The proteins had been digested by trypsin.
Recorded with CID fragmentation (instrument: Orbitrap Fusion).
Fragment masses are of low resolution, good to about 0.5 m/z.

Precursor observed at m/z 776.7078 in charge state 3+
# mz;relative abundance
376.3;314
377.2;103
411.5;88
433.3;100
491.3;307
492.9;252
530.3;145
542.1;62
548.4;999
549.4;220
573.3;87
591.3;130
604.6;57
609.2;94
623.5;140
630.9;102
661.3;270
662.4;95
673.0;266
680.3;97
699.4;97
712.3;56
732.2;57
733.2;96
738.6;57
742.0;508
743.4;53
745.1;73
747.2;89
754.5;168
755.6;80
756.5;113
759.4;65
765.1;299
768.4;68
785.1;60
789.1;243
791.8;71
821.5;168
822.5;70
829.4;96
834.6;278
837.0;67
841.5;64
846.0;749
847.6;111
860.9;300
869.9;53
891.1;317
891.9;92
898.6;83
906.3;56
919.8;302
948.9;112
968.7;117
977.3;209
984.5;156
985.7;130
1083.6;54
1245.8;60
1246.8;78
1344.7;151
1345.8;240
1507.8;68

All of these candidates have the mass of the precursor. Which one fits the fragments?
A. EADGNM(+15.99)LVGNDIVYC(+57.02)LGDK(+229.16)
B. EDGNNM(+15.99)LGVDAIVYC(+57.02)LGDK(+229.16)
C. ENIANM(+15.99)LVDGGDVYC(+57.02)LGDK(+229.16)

Candidate A. Series b and y, matched ions: 18 for A, 15 for B and 13 for C.

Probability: 99%
Assignments:
376.3 y1
377.2 y1 13C
411.5 y5^2
491.3 y2
492.9 y6^2
530.3 y3-H2O
548.4 y3
549.4 y3 13C
623.5 b12^2
661.3 y4
662.4 y4 13C
673.0 b13^2
742.0 y11^2
747.2 b7
754.5 b14^2
821.5 y5
822.5 y5 13C
829.4 b8-NH3
834.6 b15^2
891.1 b16^2
919.8 b17^2
977.3 b18^2
984.5 y6
1083.6 y7
1344.7 b13
1507.8 b14